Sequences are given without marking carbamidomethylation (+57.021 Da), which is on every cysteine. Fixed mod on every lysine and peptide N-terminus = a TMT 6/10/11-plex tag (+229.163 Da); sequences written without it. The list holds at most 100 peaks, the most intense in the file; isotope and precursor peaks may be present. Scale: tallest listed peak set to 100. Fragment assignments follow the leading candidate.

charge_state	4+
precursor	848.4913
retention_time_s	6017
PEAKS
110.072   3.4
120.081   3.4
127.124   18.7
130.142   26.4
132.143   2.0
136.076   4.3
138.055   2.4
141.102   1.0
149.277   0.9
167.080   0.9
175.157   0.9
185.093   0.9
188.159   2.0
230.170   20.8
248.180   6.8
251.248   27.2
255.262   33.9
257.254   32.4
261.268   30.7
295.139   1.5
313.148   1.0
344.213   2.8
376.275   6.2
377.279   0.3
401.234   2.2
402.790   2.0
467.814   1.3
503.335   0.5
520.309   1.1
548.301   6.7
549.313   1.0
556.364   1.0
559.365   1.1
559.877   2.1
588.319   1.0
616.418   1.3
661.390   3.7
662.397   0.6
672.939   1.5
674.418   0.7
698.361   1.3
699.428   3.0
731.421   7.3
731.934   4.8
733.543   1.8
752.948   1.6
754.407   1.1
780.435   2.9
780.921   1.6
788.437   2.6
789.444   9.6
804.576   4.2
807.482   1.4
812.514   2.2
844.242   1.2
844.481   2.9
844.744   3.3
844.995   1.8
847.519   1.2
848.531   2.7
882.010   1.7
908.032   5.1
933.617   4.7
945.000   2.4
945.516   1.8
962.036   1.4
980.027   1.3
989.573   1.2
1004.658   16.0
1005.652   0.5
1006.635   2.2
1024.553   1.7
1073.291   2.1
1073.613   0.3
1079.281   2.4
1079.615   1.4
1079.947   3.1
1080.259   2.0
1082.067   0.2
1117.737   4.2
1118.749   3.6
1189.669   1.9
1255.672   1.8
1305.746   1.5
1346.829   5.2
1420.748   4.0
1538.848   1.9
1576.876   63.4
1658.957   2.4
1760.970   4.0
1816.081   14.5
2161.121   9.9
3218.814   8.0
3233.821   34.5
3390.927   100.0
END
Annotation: y1 +K (376.28), y2 +K (733.54), y3 +A (804.58), y3²⁺ (402.79), y4 +E (933.62), y5 +A (1004.66), y6 +L (1117.74), y6²⁺ (559.37), y8²⁺ +NL (672.94), y13²⁺ (908.03), b1 +N (344.21), b2 +G (401.23), b3 +F (548.30), b4 +I (661.39), b5 +Q (789.44), b7 +SL (989.57), b8 +K (1346.83), b9²⁺ +D (731.42), b10 +D (1576.88), b12 +PS (1760.97), b13²⁺ +Q (945.00), b16 +SAN (2161.12), y11-NH3²⁺ (807.48), b10-NH3²⁺ (780.44), b14-NH3²⁺ (980.03), a3 (520.31), precursor-NH3⁴⁺ (844.24), precursor (3390.93), internal KDD (588.32), imm. F (120.08), whole tag (230.17), reporter ion (127.12), reporter ion (130.14), y1 13C (377.28), b4 13C (662.40), y5 13C (1005.65), y6 13C (1118.75)
Leading candidate: NGFIQSLKDDPSQSANLLAEAKK (99%)
Mods: only the fixed ones; Formula: C139[13C]16H256N34[15N]4O45; Precursor error: +0.9 ppm; Explained intensity: 55%; Backbone bonds with an ion: 19 of 22; Observed mass: 3389.936 Da

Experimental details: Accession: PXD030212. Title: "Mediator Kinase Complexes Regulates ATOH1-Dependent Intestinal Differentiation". The sample originates from Mus musculus. The sample: material: small intestinal organoids. Protein cleavage by trypsin. Instrument | Orbitrap Exploris 480.